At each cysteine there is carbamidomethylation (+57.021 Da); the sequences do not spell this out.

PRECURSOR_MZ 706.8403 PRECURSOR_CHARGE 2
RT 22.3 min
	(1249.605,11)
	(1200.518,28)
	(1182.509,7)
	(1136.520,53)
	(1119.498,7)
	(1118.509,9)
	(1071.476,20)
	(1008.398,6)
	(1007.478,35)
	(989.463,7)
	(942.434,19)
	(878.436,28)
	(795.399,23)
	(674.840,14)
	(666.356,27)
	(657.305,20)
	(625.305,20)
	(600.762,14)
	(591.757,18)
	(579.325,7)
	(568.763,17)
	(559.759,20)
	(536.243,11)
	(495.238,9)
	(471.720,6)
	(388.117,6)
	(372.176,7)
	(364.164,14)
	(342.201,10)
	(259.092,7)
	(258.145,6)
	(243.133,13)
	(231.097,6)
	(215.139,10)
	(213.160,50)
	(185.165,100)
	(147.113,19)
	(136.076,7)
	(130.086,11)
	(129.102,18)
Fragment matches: y1 +K 147.113 | y4 +RFE 579.325 | y5 +S 666.356 | y6 +E 795.399 | y7 +M(ox) 942.434 | y7++ 471.720 | y8 +E 1071.476 | y8++ 536.243 | y9 +E 1200.518 | y9++ 600.762 | y10++ +L 657.305 | b2 +VL 213.160 | b3 +E 342.201 | y1-H2O 129.102 | y1-NH3 130.086 | y2-H2O 258.145 | y7-CH4SO 878.436 | y8-CH4SO 1007.478 | y9-CH4SO 1136.520 | y9-H2O 1182.509 | y9-CH4SO++ 568.763 | y9-H2O++ 591.757 | y10-CH4SO 1249.605 | y10-CH4SO++ 625.305 | a2 185.165 | prec-CH4SO++ 674.840 | internal-LE-CO 215.139 | internal-EE-CO 231.097 | internal-LE 243.133 | internal-EE 259.092 | internal-LEE 372.176
Candidates, best first:
1. VLEEM(ox)ESRFEK [99%]
Mods: oxidation on M5; Formula: C60H97N15O22S; Theoretical neutral mass: 1411.6653 Da; Precursor error: +0.5 ppm; Protein: Protein lin-7 homolog C (LIN7C, Q9NUP9); Position in protein: 177-187; Neutral mass: 1411.666 Da

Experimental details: The sample derives from Homo sapiens. Experimental condition: clinical group: histologically normal; time: fetal; material: testis; extract: basic reversed-phase peptide fractionation; method: basic reversed-phase fractionation, LTQ Orbitrap Elite; fraction: 23. The proteins had been digested by trypsin. Fragmented using HCD.